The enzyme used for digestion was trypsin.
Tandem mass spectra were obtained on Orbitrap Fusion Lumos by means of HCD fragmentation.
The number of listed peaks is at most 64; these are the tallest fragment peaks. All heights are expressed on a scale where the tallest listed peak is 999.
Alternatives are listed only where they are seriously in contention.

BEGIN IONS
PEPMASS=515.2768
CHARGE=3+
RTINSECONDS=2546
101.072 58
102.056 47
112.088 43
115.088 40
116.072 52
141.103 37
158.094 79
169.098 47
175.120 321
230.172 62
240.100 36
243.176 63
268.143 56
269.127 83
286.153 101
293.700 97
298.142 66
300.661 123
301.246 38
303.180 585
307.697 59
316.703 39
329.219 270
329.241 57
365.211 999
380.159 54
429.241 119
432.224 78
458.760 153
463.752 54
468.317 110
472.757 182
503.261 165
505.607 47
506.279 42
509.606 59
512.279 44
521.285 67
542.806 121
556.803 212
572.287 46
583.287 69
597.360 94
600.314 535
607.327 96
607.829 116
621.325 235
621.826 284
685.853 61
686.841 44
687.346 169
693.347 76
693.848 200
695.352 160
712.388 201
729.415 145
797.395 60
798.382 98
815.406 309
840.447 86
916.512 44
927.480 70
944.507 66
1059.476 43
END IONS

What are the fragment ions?
ion	m/z
y_1	175.12
y_2	303.18
y_3	432.22
y_4	503.26
y_5	600.31
y_5^2+	300.66
y_6	687.35
y_7	815.41
y_9	1059.48
b_1	329.24
b_2^2+	243.18
b_3^2+	307.70
b_4	729.42
b_4^2+	365.21
b_5^2+	429.24
b_6	944.51
b_6^2+	472.76
b_7^2+	521.29
b_8^2+	556.80
b_9^2+	621.33
y_1-NH3	158.09
y_2-NH3	286.15
y_5-NH3	583.29
y_7-H2O	797.40
y_7-NH3	798.38
b_2-NH3	468.32
b_3-NH3	597.36
b_4-NH3	712.39
b_5-NH3	840.45
b_6-NH3	927.48
b_6-H2O^2+	463.75
b_7-H2O^2+	512.28
a_1	301.25
a_6	916.51
p-NH3^3+	509.61
int(PA-CO)	141.10
int(PA)	169.10
int(PAE)	298.14
immonium Q	101.07
immonium E	102.06
immonium R-NH3	112.09
cleaved tag	230.17
b_9^2+ isotope	621.83

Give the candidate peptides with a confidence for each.
[TMT6plex]-VREDQSPAEQR
ID confidence: confident

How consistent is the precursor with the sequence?
theoretical_mz=515.2724; error=+8.6 ppm.